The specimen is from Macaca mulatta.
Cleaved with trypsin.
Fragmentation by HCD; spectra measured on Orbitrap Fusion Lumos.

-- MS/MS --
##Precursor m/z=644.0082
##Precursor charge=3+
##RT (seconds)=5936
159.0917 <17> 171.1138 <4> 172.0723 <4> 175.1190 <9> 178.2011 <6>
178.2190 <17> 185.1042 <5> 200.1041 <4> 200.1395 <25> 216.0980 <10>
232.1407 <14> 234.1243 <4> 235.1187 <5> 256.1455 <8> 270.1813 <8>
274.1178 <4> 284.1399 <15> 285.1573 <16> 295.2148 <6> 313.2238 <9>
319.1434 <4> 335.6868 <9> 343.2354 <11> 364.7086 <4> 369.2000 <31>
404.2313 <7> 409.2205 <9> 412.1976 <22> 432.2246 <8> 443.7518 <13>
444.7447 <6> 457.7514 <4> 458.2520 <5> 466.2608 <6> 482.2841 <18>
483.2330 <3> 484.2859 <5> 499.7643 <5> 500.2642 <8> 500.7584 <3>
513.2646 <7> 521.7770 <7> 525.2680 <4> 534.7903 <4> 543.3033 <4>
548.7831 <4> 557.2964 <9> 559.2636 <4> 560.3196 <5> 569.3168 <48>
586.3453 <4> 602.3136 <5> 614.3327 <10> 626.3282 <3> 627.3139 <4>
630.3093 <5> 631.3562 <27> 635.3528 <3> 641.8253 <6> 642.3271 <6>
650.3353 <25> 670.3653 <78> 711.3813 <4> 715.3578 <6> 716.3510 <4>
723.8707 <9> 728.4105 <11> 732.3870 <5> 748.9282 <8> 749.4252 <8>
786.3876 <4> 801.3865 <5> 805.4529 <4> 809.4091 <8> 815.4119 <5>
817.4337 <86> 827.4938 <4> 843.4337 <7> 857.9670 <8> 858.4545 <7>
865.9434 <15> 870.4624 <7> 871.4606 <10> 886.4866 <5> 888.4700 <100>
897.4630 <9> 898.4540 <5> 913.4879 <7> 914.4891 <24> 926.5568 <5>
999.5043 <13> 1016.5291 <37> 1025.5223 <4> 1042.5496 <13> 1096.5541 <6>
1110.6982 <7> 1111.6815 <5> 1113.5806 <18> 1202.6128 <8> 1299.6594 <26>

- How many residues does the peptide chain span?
  The peptide has 17 residues.

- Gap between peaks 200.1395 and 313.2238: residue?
  A residue mass of 113.0841, that of leucine or isoleucine (L/I), matches the observed gap of 113.0843.

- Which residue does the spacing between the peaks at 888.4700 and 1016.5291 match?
  The step is 128.0591; glutamine (Q) has residue mass 128.0586 and matches it.

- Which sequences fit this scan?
  AKLGNFPWQAFTSIHGR (prob. 99%)

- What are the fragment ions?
  y1 at 175.12; y2 at 232.14; y3 at 369.20; y3^2 at 185.10; y4 at 482.28; y5 at 569.32; y6 at 670.37; y6^2 at 335.69; y7 at 817.43; y7^2 at 409.22; y8 at 888.47; y9 at 1016.53; y10 at 1202.61; y11 at 1299.66; y11^2 at 650.34; y12^2 at 723.87; y14^2 at 809.41; y15^2 at 865.94; b2 at 200.14; b3 at 313.22; b5 at 484.29; b6 at 631.36; b7 at 728.41; b7^2 at 364.71; b8 at 914.49; b8^2 at 457.75; b9 at 1042.55; b9^2 at 521.78; b10 at 1113.58; b10^2 at 557.30; y8-H2O at 870.46; y9-NH3 at 999.50; y9-H2O^2 at 499.76; y11-NH3^2 at 641.83; y12-NH3^2 at 715.36; b3-H2O at 295.21; b6-NH3 at 614.33; b7-NH3 at 711.38; b8-NH3 at 897.46; b9-NH3 at 1025.52; b9-NH3^2 at 513.26; b10-NH3 at 1096.55; b10-NH3^2 at 548.78; b13-NH3^2 at 716.35; LG internal at 171.11; GN internal at 172.07; QA internal at 200.10; PW-CO internal at 256.15; PW internal at 284.14; LGN internal at 285.16; GNF internal at 319.14; PWQ internal at 412.20; LGNF internal at 432.22; PWQA internal at 483.23; FPWQ internal at 559.26; PWQAF internal at 630.31; Imm-W at 159.09; b8^2+i at 458.25; y11-NH3^2+i at 642.33

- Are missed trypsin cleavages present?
  1 found, after K2.

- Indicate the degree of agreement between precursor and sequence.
  The mass error is +0.9 ppm, as the calculated m/z is 644.0076.

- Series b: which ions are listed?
  b2, b3, b5, b6, b7, b8, b9 and b10.